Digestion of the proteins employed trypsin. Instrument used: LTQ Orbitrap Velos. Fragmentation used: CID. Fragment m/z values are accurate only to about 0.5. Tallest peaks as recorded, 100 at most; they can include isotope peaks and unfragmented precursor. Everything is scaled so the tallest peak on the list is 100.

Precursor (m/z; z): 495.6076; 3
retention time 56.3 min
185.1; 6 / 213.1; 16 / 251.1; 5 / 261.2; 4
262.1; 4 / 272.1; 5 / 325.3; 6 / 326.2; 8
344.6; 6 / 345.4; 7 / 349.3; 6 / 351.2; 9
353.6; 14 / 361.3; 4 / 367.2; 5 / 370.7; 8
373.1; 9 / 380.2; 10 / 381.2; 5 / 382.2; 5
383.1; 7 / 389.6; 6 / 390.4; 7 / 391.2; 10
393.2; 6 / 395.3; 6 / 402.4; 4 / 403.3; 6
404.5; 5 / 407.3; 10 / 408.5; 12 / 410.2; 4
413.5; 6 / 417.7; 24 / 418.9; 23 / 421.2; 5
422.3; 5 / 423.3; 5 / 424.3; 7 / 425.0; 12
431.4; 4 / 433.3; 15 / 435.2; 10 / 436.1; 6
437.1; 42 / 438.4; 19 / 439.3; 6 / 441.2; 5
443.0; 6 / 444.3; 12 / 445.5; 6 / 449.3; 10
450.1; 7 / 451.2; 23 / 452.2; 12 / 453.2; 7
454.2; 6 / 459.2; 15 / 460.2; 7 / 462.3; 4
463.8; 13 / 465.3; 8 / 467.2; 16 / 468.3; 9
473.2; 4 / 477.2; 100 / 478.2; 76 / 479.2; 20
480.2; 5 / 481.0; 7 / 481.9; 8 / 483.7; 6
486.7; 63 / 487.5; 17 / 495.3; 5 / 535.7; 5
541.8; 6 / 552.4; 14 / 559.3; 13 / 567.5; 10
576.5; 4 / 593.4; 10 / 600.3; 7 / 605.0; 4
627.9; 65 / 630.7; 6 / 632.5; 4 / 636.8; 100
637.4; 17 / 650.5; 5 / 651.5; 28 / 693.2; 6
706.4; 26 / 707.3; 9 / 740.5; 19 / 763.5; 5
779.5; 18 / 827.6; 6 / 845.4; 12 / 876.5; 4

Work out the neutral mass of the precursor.
With 1.00728 as the proton mass, (m/z − 1.00728) × 3 = 1483.801 Da.

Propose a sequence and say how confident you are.
IVPELVQFDATPR 0.99

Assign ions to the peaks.
213.1 is b2, 272.1 is y2, 353.6 is y6^2, 373.1 is y3, 417.7 is y7^2, 444.3 is y4, 463.8 is b8^2, 467.2 is y8^2, 552.4 is b5, 559.3 is y5, 627.9 is y11-H2O^2, 636.8 is y11^2, 651.5 is b6, 706.4 is y6, 707.3 is y6 13C, 779.5 is b7

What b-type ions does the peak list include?
b2, b5, b6, b7 and b8.

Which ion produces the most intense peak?
The ion observed at m/z 636.8 is y11^2. It represents the last 11 residues (PELVQFDATPR), charge 2+.